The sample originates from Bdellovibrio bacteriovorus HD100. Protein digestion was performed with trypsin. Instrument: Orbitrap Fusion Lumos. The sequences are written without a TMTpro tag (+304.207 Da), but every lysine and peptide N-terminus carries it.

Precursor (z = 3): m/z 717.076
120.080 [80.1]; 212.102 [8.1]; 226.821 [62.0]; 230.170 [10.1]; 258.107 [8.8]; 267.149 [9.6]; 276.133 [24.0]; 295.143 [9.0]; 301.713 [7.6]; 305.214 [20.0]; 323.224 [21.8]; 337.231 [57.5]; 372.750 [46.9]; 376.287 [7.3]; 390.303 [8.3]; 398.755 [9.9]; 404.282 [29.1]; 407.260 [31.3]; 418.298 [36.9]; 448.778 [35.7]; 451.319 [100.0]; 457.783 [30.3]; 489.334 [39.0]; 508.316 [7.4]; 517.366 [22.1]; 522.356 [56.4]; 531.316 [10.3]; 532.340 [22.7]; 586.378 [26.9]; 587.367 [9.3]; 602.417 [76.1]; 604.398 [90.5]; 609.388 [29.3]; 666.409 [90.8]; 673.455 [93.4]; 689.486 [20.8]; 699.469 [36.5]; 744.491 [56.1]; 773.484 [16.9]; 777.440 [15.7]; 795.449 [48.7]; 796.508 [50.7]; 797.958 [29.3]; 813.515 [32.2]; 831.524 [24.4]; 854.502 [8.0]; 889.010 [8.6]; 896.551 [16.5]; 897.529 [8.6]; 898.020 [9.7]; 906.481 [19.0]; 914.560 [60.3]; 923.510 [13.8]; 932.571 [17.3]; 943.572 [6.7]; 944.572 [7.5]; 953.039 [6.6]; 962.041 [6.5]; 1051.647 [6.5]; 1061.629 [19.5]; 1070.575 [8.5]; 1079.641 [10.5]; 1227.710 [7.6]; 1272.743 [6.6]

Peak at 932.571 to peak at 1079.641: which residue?
The difference is 147.070, which corresponds to phenylalanine (F), residue mass 147.068.

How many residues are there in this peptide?
15 residues long.

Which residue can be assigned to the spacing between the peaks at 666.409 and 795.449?
Taking the difference yields 129.040, in agreement with glutamate (E), residue mass 129.043.

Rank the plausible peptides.
IALAASTFFQEGSAK 0.99

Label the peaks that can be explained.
{"120.080": "immonium F", "258.107": "int. QE", "267.149": "int. FF-CO", "276.133": "int. FQ", "295.143": "int. FF", "305.214": "tag ion", "390.303": "a1+", "418.298": "b1+", "451.319": "y1+", "489.334": "b2+", "522.356": "y2+", "602.417": "b3+", "609.388": "y3+", "666.409": "y4+", "673.455": "b4+", "744.491": "b5+", "777.440": "y5-H2O+", "795.449": "y5+", "813.515": "b6-H2O+", "831.524": "b6+", "906.481": "y6-NH3+", "914.560": "b7-H2O+", "923.510": "y6+", "932.571": "b7+", "1051.647": "a8+", "1061.629": "b8-H2O+", "1070.575": "y7+", "1079.641": "b8+"}

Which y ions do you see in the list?
y1, y2, y3, y4, y5, y6 and y7.